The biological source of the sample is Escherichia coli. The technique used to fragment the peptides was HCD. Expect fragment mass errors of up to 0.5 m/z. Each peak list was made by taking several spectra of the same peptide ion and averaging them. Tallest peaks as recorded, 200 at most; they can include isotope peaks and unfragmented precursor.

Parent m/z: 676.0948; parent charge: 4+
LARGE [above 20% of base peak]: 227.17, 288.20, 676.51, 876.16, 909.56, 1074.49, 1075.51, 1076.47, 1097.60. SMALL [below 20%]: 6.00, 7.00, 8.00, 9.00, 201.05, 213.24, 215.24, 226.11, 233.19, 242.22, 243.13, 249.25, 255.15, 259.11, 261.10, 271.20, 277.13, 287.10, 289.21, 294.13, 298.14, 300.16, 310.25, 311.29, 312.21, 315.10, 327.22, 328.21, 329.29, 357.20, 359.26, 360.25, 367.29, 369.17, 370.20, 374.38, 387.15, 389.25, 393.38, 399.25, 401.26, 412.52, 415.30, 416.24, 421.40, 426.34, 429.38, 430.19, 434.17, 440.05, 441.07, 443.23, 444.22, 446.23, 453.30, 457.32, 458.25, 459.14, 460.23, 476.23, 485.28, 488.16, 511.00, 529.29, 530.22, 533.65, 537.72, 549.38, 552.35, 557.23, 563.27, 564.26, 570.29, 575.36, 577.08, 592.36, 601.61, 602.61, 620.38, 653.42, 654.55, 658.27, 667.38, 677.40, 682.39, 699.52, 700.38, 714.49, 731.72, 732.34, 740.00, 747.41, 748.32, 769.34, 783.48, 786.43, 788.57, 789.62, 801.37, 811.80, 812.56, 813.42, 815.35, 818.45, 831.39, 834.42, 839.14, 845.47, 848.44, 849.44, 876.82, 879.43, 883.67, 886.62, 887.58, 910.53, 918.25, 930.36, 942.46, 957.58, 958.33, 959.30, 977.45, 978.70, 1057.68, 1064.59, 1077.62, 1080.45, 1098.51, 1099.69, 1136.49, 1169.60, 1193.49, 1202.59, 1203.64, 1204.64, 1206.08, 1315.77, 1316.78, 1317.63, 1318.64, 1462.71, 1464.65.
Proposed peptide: EMGSAVPEEPVLFIKPETALC[Carbamidomethyl]DLR (99%)
Elemental formula: C119H193N29O38S2 | Matched intensity: 33% | Bonds covered: 15 of 23 | Species: Escherichia coli
Peak labels:
  288.20 y2
  563.27 y4
  747.41 y6
  374.38 y6++
  848.44 y7
  977.45 y8
  1074.49 y9
  1202.59 y10
  1315.77 y11
  1462.71 y12
  788.57 y13++
  886.62 y15++
  261.10 b2
  476.23 b5
  575.36 b6
  801.37 b8
  930.36 b9
  271.20 y2-NH3
  831.39 y7-NH3
  387.15 b4-H2O
  458.25 b5-H2O
  557.23 b6-H2O
  233.19 a2
  459.14 b5-H2O isotope
  564.26 y4 isotope
  849.44 y7 isotope
  1075.51 y9 isotope
  1203.64 y10 isotope
  1316.78 y11 isotope